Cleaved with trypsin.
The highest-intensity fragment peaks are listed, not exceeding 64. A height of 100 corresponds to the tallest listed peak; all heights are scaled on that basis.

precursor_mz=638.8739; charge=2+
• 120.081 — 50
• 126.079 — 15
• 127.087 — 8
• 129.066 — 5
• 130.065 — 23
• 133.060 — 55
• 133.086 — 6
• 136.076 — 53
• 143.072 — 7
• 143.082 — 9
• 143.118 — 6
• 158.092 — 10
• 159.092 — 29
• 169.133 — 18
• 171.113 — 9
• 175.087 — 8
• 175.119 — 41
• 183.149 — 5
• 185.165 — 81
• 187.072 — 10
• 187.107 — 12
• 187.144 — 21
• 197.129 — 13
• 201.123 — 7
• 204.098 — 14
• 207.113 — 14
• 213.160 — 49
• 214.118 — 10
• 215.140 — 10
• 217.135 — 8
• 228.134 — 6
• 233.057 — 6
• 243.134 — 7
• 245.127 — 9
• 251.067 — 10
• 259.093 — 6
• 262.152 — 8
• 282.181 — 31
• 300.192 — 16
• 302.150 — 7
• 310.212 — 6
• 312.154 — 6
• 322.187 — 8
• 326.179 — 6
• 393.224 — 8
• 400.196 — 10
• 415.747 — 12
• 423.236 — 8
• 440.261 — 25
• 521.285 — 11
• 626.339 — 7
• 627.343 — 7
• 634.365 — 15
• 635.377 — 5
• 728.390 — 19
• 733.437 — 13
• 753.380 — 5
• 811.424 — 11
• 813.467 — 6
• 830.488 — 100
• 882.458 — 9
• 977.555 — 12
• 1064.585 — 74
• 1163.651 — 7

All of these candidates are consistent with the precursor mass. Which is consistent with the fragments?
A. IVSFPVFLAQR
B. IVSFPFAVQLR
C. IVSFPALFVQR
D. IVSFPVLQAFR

Answer: D, IVSFPVLQAFR. b and y ions that find a matching peak: 10 for A, 9 for B, 9 for C and 13 for D.

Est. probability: 0.99
Ions assigned:
  175.119 y1+
  322.187 y2+
  393.224 y3+
  521.285 y4+
  634.365 y5+
  733.437 y6+
  830.488 y7+
  415.747 y7++
  977.555 y8+
  1064.585 y9+
  1163.651 y10+
  213.160 b2+
  300.192 b3+
  158.092 y1-NH3+
  813.467 y7-NH3+
  282.181 b3-H2O+
  185.165 a2+
  169.133 int PV-CO
  187.107 int VS
  197.129 int PV
  217.135 int FP-CO
  245.127 int FP
  310.212 int PVL
  120.081 imm F